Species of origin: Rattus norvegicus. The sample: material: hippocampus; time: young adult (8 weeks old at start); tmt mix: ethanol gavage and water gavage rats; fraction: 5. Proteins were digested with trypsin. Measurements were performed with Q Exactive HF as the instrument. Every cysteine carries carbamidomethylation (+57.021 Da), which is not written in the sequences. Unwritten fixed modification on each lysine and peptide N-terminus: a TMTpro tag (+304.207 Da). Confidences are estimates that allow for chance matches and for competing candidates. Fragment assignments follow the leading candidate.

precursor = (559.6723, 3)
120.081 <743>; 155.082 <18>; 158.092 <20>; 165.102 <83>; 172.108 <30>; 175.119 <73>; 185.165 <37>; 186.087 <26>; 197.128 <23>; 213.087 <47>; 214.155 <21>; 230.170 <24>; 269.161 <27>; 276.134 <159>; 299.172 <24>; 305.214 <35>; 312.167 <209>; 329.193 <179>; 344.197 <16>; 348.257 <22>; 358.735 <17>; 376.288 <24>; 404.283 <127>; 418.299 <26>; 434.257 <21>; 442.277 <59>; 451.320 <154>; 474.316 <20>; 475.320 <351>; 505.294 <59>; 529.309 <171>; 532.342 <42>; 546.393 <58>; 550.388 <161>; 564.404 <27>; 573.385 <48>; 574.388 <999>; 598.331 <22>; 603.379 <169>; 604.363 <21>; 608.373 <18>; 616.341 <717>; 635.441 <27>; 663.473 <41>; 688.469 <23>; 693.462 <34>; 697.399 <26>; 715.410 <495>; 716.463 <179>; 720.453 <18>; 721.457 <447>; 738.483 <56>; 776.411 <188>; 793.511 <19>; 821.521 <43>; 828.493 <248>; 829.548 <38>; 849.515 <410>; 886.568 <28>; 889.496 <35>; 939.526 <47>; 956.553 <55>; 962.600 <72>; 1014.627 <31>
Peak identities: y1 175.119, y3 329.193, y3^2 165.102, y4 442.277, y5 529.309, y6 616.341, y7 715.410, y8 828.493, y9 956.553, b1 404.283, b2 475.320, b3 574.388, b4 721.457, b5 849.515, b6 962.600, y1-NH3 158.092, y3-NH3 312.167, y6-H2O 598.331, y7-H2O 697.399, y9-NH3 939.526, a1 376.288, a3 546.393, a4 693.462, a5 821.521, internal PG 155.082, internal FQ 276.134, immonium F 120.081, whole tag 305.214
Candidate sequences:
  VAVFQLVSSLPGR, almost certain
Modifications: only the fixed ones
Molecular formula: C71[13C]7H130N18[15N]2O20
Monoisotopic mass: 1675.9946 Da
Mass error: +0.3 ppm
Matched intensity: 77%
Cleavages seen: 11 of 12
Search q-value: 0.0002
Protein: Tectonin beta-propeller repeat containing 2 (Tecpr2, A0ABK0LI88)
Residues: 165-177
Observed mass: 1675.995 Da
Order not shown by the fragments: P11-G12